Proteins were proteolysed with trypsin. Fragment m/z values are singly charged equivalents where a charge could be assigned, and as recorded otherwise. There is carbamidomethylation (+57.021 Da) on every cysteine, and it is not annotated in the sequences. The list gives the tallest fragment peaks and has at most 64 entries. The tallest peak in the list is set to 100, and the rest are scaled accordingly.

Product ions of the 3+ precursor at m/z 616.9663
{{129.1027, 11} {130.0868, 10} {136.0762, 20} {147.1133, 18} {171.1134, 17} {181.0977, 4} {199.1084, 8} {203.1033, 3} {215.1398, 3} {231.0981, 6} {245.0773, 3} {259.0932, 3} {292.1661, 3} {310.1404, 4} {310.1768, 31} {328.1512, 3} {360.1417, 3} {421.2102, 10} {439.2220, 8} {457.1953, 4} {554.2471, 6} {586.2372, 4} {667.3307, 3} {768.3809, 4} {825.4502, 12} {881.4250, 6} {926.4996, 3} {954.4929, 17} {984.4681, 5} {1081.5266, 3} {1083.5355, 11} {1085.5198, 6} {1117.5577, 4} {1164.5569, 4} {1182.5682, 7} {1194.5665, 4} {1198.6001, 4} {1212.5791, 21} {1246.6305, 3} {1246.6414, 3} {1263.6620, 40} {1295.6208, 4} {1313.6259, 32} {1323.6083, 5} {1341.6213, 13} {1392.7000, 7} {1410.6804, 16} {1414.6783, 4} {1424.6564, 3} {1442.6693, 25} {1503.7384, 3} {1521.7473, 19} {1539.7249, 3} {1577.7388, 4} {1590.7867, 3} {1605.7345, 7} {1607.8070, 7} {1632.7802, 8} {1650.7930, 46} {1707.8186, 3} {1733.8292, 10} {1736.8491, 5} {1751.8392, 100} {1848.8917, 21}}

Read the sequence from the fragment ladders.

For the precursor at m/z 616.9663 in charge state 3+, the neutral mass is 1847.877 Da.

y ions in order from the C-terminus, measured from water plus a proton (19.018):
y1 147.1133: +128.0955 = K
y2 310.1768: +163.0635 = Y
y3 439.2220: +129.0452 = E
y4 554.2471: +115.0251 = D
y5 667.3307: +113.0836 = L/I
y6 768.3809: +101.0502 = T
y? 1263.6620: +495.2811 = a gap (residues unknown)
y? 1392.7000: +129.0380 = E
y? 1521.7473: +129.0473 = E
y? 1650.7930: +129.0457 = E
y? 1751.8392: +101.0462 = T
Delta (MH+ - last y): 97.05 = P

b ions: N-terminus first, starting mass one proton (1.007):
b2 199.1084: +198.1011 = a gap that may be P + T (this step gives no order)
b3 328.1512: +129.0428 = E
b4 457.1953: +129.0441 = E
b5 586.2372: +129.0419 = E
b? 1081.5266: +495.2894 = a gap (residues unknown)
b? 1182.5682: +101.0416 = T
b? 1410.6804: +228.1122 = a gap that may be D + L/I, or E + V, or M + P (this step gives no order)
b? 1539.7249: +129.0445 = E
What remains between the final b ion and the whole peptide (MH+, less water)? 291.15 = a gap that may be K + Y (this step gives no order)

Result: PTEEE[495.2894]TLDEYK, incomplete where a mass is shown. L = Leu or Ile.

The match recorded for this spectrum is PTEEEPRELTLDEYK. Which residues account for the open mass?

495.2894: PREL, 495.281 by calculation
Peptide mass: 1847.879 Da (calculated).

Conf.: 99%
Fragment ions:
y14 1751.8392
y13 1650.7930
y10 1263.6620
y2 310.1768
p 1848.8917
immonium Y 136.0762
y12 1521.7473
y1 147.1133
a2 171.1134
b12 1410.6804
y1-H2O 129.1027
y3-H2O 421.2102
y14-H2O 1733.8292
y1-NH3 130.0868
b2 199.1084
y13-H2O 1632.7802
y3 439.2220
y11 1392.7000
b10 1182.5682
TE internal 231.0981
y4 554.2471
b4 457.1953
b5 586.2372
b2-H2O 181.0977
b3-H2O 310.1404
y6 768.3809
b10-H2O 1164.5569
TE-CO internal 203.1033
y5 667.3307
y10-NH3 1246.6305
TEE internal 360.1417
y2-H2O 292.1661
b13 1539.7249
EE internal 259.0932
b9 1081.5266
LT internal 215.1398
DE internal 245.0773
y12-H2O 1503.7384
b3 328.1512